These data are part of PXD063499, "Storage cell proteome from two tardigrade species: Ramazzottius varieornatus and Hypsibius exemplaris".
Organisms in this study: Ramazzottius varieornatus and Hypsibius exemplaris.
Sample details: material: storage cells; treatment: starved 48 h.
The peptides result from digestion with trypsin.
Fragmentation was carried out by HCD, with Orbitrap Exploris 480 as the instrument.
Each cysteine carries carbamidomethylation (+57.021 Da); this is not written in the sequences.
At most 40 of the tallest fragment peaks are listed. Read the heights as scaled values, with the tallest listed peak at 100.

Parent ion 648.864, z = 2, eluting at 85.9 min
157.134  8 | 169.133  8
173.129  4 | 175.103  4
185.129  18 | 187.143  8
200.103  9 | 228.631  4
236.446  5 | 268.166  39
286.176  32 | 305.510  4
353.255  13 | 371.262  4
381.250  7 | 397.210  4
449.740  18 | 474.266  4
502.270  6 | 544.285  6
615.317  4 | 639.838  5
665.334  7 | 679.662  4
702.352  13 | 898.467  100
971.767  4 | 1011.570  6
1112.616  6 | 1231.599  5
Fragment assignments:
y3 +YSK	397.210
y4 +F	544.285
y5 +A	615.317
y6 +S	702.352
y8 +PV	898.467
y8++	449.740
y9 +I	1011.570
y10 +T	1112.616
b2 +LA	185.129
b3 +T	286.176
b3-H2O	268.166
b4-H2O	381.250
a2	157.134
internal PVSAF	502.270
internal PVSAFY	665.334
Sequence: LATIPVSAFYSK [0.99]
Explained intensity: 76%
Bond coverage: 7 of 11
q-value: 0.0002
Protein: Aminotransferase class I/classII large domain-containing protein (RvY_08754, A0A1D1VCJ5)
Residues: 450-461
Species: Ramazzottius varieornatus